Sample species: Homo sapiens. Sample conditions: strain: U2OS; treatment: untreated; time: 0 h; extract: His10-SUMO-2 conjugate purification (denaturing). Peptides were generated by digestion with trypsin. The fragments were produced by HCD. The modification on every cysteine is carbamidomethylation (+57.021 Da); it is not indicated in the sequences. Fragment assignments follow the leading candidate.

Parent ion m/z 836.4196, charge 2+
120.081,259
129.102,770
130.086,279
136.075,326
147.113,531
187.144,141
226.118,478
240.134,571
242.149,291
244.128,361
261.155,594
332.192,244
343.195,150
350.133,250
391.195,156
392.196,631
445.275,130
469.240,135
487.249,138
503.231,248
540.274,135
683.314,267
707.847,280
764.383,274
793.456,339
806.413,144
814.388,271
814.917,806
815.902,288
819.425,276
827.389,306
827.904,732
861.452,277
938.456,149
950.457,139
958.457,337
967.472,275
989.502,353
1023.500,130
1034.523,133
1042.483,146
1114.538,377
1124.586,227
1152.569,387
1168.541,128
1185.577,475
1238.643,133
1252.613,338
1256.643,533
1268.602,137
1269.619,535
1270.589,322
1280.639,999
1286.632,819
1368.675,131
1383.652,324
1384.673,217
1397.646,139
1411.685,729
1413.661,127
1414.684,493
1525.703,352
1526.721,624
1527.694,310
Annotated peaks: 147.11 y_1+ +K, 261.16 y_2+ +N, 392.20 y_3+ +M, 683.31 y_5+ +YQ, 967.47 y_7+ +RQ, 1114.54 y_8+ +F, 1185.58 y_9+ +A, 1286.63 y_10+ +T, 1414.68 y_11+ +Q, 707.85 y_11++, 764.38 y_12++ +I, 487.25 b_4+, 861.45 b_7+ +AFR, 989.50 b_8+ +Q, 1152.57 b_9+ +Y, 1280.64 b_10+ +Q, 1411.69 b_11+ +M, 1525.70 b_12+ +N, 129.10 y_1-H2O+, 130.09 y_1-NH3+, 244.13 y_2-NH3+, 503.23 y_4-NH3+, 950.46 y_7-NH3+, 1168.54 y_9-NH3+, 1268.60 y_10-H2O+, 1269.62 y_10-NH3+, 1397.65 y_11-NH3+, 240.13 b_2-H2O+, 469.24 b_4-H2O+, 540.27 b_5-H2O+, 1124.59 a_9+, 827.90 prec-NH3++, 242.15 int. IQ, 343.20 int. IQT, 120.08 imm(F), 136.08 imm(Y)
Possible identities:
1. [Carbamyl]-TIQTAFRQYQMNK	99%
Modified residues: carbamylation on the N-terminus
Formula: C72H114N22O22S
Error: +2.9 ppm
Source protein: IQ motif and SEC7 domain-containing protein 1 (IQSEC1, Q6DN90)
Position in protein: 140-152
Organism: Homo sapiens